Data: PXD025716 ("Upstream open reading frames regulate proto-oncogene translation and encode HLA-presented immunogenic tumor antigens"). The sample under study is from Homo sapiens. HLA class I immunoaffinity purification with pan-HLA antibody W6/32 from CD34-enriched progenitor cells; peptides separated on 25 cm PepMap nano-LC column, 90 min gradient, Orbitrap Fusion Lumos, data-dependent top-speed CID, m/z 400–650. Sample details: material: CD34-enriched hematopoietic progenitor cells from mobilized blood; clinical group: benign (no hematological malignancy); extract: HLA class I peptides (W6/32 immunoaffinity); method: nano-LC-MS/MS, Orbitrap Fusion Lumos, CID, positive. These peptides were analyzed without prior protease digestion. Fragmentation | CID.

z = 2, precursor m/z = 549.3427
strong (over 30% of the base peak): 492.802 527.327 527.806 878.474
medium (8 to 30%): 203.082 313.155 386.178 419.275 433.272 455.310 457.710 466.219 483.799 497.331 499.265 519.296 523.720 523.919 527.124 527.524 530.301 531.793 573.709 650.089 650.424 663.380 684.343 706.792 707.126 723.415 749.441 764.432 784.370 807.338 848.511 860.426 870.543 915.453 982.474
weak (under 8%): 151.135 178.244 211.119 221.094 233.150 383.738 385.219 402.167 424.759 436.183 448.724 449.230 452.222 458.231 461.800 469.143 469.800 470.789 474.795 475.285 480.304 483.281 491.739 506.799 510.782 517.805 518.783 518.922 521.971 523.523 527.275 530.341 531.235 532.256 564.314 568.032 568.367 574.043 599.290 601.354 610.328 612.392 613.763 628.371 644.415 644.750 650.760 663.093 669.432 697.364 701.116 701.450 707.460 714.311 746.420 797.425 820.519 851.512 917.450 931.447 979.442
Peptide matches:
  ARIRPTAVTL, 90%
Mods: none; Formula: C48H88N16O13; Calculated mass: 1096.6717 Da; Error: -0.8 ppm; Matched intensity: 12%; Backbone bonds with an ion: 5 of 9; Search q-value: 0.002; From protein: SUN domain-containing protein 2 (SUN2, Q9UH99); Residues: 617-626; Measured neutral mass: 1096.671 Da; Residues whose order the peaks leave open: A1-R2, I3-R4, P5-A7
Identified fragments:
- 211.119: b2-NH3
- 233.150: y2
- 383.738: b7++
- 424.759: b8-NH3++
- 433.272: b8++
- 474.795: b9-H2O++
- 475.285: b9-NH3++
- 480.304: b4-NH3
- 483.799: b9++
- 497.331: b4
- 601.354: y6
- 749.441: b7-NH3
- 848.511: b8-NH3
- 870.543: y8